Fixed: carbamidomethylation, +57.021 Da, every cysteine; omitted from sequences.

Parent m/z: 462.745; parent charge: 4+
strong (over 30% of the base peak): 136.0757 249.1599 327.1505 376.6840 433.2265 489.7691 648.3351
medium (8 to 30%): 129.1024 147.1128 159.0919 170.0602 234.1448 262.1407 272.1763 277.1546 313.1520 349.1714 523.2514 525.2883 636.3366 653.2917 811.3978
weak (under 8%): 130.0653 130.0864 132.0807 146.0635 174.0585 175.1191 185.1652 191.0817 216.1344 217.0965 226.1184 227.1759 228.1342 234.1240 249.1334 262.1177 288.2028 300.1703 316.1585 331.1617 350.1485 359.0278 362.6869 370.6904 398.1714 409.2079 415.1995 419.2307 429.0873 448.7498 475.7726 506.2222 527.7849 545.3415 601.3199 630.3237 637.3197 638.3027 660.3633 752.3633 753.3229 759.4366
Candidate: RACQHVILAYLNFDK (confidence 99%)
Chemical formula: C83H130N24O22S; Calculated mass: 1846.9512 Da; Share of listed intensity explained: 59%; Cleavages seen: 10 of 14; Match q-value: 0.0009
Fragment annotation:
* 136.0757 = Imm-Y
* 249.1599 = internal-YL-CO
* 376.6840 = b6²⁺
* 433.2265 = b7²⁺
* 489.7691 = b8²⁺
* 327.1505 = b5²⁺
* 525.2883 = b9²⁺
* 523.2514 = y4
* 129.1024 = y1-H2O
* 277.1546 = internal-YL
* 262.1407 = y2
* 147.1128 = y1
* 653.2917 = b5
* 636.3366 = y5
* 130.0864 = y1-NH3
* 409.2079 = y3
* 506.2222 = y4-NH3
* 752.3633 = b6
* 234.1240 = internal-NF-CO
* 228.1342 = internal-LN
* 262.1177 = internal-NF
* 227.1759 = internal-IL

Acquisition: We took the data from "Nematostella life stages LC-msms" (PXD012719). The sample is from Nematostella vectensis. Peptides were generated by digestion with trypsin. The spectra come from Q Exactive, and fragmentation was by HCD.